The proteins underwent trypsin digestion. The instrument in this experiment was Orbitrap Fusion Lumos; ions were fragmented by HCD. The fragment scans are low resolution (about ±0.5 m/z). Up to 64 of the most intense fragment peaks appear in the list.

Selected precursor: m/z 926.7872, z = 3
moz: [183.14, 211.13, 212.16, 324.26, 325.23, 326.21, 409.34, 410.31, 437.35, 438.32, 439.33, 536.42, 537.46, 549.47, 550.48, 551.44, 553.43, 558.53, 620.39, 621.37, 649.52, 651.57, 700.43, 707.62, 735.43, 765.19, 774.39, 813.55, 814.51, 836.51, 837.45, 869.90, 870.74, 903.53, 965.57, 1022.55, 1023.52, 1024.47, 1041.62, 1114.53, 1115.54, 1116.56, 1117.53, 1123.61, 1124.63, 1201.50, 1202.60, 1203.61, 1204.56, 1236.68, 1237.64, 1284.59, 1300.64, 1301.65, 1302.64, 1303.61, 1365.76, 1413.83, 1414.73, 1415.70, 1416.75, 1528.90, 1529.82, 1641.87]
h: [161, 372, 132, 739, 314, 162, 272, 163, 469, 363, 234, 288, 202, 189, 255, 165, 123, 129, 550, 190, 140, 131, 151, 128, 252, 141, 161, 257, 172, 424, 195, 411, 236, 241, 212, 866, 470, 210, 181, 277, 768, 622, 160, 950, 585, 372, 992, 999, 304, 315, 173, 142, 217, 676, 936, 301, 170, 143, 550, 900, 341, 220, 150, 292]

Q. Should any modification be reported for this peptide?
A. None to report.

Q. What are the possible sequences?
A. IKNNETLLDENEELTGETDAFLNR
Reliability: 99%
Could also be: n/a

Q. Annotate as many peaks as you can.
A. y_4 549.47 | y_5 620.39 | y_5 isotope 621.37 | b_6 700.43 | b_12^2+ 707.62 | y_6 735.43 | b_7 813.55 | b_7 isotope 814.51 | y_7 836.51 | y_7 isotope 837.45 | y_15^2+ or b_15-18^2+ 869.90 | y_8 965.57 | y_9 1022.55 | y_9 isotope 1023.52 | b_9 1041.62 | b_20^2+ 1115.54 | y_10 1123.61 | y_10 isotope 1124.63 | y_11 1236.68 | y_11 isotope 1237.64 | b_11 1284.59 | b_23^2+ 1302.64 | y_12 1365.76 | b_12 1413.83

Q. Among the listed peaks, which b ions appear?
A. b6, b7, b9, b11, b12, b20 and b23.

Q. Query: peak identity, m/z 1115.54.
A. m/z 1115.54, ion b_20^2+, the first 20 residues (IKNNETLLDENEELTGETDA), charge 2+.

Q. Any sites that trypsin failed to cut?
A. Yes, 1; the enzyme did not cut after K2.

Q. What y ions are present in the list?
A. y4, y5, y6, y7, y8, y9, y10, y11 and y12.